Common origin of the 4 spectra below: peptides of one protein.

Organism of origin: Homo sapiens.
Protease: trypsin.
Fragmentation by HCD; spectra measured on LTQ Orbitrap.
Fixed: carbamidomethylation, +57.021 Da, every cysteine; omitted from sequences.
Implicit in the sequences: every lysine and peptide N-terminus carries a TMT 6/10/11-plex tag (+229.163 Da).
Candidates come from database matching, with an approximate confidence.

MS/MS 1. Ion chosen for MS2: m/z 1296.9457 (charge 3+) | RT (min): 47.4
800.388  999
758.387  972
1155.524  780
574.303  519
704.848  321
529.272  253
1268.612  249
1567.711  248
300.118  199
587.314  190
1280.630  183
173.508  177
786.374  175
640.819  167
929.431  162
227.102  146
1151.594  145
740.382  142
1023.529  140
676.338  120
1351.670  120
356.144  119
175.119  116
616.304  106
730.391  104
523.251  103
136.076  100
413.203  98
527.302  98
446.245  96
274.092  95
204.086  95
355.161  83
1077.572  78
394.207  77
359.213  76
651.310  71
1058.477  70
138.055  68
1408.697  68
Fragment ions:
175.119 → y1
529.272 → y4
616.304 → y5
800.388 → y7
929.431 → y8
1058.477 → y9
1155.524 → y10
1268.612 → y11
1567.711 → y14
359.213 → b1
446.245 → b2
574.303 → b3
758.387 → b5
1023.529 → b8
1151.594 → b9
1280.630 → b10
1351.670 → b11
1408.697 → b12
740.382 → b5-H2O
730.391 → a5
227.102 → PE internal
300.118 → PSD internal
355.161 → PQE internal
356.144 → PEE internal
394.207 → PPAQ internal
413.203 → PSDL internal
523.251 → PPAQE internal
136.076 → imm Y
What it could be:
1. ESQPSPPAQEAGYSTLAQSYPSDLPEEPSSPQER	high, 99%

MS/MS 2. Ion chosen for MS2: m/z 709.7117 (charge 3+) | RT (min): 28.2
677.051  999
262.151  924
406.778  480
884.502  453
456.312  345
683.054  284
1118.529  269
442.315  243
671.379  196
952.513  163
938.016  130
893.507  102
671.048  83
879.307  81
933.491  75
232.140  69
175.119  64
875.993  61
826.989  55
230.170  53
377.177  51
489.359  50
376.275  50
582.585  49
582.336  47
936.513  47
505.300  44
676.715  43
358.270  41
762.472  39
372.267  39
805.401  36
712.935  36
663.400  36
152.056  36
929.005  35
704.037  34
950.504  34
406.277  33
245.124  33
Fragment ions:
175.119 → y1
262.151 → y2
377.177 → y3
805.401 → y7
1118.529 → y10
372.267 → b2 2+
505.300 → b4 2+
933.491 → b12 2+
245.124 → y2-NH3
893.507 → b3-NH3
406.778 → b3-H3PO4 2+
456.312 → b4-H3PO4 2+
663.400 → b8-H3PO4 2+
712.935 → b9-H3PO4 2+
762.472 → b10-H3PO4 2+
826.989 → b11-H3PO4 2+
884.502 → b12-H3PO4 2+
677.051 → precursor-H3PO4 3+
704.037 → precursor-NH3 3+
230.170 → tag ion
What it could be:
1. RKS[Phospho]VPSETVVEDSR	high, 99%

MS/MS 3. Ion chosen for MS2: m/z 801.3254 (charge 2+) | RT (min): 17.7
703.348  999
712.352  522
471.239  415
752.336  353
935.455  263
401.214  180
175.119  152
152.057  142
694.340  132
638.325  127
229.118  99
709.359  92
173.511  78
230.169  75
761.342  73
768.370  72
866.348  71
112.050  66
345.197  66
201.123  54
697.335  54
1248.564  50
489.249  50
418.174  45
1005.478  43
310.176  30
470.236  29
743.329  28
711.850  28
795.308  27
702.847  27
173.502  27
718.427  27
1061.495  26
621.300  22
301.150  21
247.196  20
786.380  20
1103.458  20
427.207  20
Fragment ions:
175.119 → y1
401.214 → y3
345.197 → b1
795.308 → b5
866.348 → b6
470.236 → y4-H3PO4
638.325 → y6-H3PO4
709.359 → y7-H3PO4
935.455 → y9-H3PO4
471.239 → b3-H3PO4
697.335 → b5-H3PO4
768.370 → b6-H3PO4
1103.458 → b9-H3PO4
752.336 → precursor-H3PO4 2+
230.169 → tag ion
What it could be:
1. DGS[Phospho]PEAPAS[Phospho]PER	high, 99%

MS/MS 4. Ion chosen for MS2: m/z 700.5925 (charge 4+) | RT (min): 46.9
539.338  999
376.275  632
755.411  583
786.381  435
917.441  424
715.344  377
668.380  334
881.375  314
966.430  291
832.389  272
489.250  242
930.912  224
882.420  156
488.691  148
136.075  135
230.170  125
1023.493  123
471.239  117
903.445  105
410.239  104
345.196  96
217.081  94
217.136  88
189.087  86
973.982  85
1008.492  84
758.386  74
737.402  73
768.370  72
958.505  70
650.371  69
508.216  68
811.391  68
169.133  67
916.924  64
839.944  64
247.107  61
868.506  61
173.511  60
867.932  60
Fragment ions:
376.275 → y1
539.338 → y2
668.380 → y3
755.411 → y4
839.944 → y12 2+
345.196 → b1
489.250 → b3
715.344 → b5
786.381 → b6
881.375 → b14 2+
930.912 → b15 2+
966.430 → b16 2+
650.371 → y3-H2O
737.402 → y4-H2O
958.505 → y15-H3PO4 2+
471.239 → b3-H2O
768.370 → b6-H2O
1023.493 → b9-H3PO4
832.389 → b14-H3PO4 2+
917.441 → b16-H3PO4 2+
973.982 → b17-H3PO4 2+
758.386 → a6
189.087 → SE-CO internal
217.081 → SE internal
136.075 → imm Y
230.170 → tag ion
What it could be:
1. DGSPEAPAS[Phospho]PEREEVALSEYK	high, 99%

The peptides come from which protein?
Microtubule-associated protein 2 (MAP2, P11137).